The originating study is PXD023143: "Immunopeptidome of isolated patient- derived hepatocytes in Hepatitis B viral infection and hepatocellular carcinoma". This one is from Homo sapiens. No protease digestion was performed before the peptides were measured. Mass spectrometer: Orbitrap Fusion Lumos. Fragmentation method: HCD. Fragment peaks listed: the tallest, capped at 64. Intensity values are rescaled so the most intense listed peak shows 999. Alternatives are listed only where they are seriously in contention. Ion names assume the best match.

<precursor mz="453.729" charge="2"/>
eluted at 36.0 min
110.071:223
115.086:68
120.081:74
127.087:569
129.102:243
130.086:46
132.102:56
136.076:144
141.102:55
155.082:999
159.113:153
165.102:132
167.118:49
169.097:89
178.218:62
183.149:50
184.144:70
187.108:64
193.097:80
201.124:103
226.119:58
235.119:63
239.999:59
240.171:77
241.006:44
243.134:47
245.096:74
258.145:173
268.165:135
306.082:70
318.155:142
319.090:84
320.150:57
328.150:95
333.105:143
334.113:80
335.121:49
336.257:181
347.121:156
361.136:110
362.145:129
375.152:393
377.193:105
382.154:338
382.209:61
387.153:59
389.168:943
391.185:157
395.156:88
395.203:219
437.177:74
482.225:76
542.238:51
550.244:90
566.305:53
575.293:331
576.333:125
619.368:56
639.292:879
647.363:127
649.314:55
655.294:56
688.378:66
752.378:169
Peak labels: 110.071 (immonium H); 127.087 (a(2)); 155.082 (b(2)); 240.171 (a(3)); 258.145 (y(3)); 268.165 (b(3)); 320.150 (y(6)^2+); 377.193 (y(4)-H2O); 382.154 (PM[Oxidation]H internal); 395.203 (y(4)); 542.238 (y(5)); 550.244 (PM[Oxidation]HPA internal); 575.293 (y(6)-CH4SO); 639.292 (y(6)); 649.314 (b(6)); 688.378 (y(7)-CH4SO); 752.378 (y(7))
Top hit: GPLPM[Oxidation]HPAA
How sure: 99%
Mods: oxidation on M5
Molecular formula: C40H63N11O11S
Cleavages seen: 5 of 8
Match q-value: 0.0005
Protein: Nuclear pore complex protein Nup88 (NUP88, Q99567)
Protein's organism: Homo sapiens
Residues whose order the peaks leave open: G1-P2, P7-A9